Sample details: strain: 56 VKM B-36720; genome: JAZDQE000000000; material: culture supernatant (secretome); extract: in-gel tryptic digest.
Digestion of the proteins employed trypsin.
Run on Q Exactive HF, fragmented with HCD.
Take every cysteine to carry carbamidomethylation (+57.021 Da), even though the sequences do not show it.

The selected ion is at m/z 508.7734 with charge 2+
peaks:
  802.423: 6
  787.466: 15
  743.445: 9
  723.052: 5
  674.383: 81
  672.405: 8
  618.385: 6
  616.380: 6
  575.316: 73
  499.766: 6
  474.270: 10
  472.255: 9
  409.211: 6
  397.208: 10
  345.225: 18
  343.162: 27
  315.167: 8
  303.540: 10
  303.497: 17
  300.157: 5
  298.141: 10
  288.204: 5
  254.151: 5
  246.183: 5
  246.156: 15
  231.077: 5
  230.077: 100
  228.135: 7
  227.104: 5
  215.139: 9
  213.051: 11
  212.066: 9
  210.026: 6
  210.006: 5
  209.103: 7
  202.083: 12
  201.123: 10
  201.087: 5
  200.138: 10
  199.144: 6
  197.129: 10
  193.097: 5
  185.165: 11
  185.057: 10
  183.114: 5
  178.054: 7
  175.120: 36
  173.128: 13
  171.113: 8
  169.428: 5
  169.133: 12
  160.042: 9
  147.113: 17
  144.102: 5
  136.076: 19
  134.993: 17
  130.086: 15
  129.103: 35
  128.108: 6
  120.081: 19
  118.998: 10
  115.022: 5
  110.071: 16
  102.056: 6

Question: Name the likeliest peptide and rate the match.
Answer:
1) DNIVTEGLR | 99%

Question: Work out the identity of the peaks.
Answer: {"imm E": 102.056, "internal GL": 171.113, "internal VT-CO": 173.128, "y1+": 175.120, "internal VT-H2O": 183.114, "internal NI-CO": 200.138, "internal VT": 201.123, "a2+": 202.083, "b2-H2O+": 212.066, "b2-NH3+": 213.051, "internal NI": 228.135, "b2+": 230.077, "y2+": 288.204, "internal EGL": 300.157, "a3+": 315.167, "b3+": 343.162, "y3+": 345.225, "y4+": 474.270, "p-H2O++": 499.766, "y5+": 575.316, "y6+": 674.383, "y7+": 787.466}

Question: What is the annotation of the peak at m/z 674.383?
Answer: m/z 674.383 is assigned as y6+, that is, the last 6 residues (VTEGLR), charge 1+.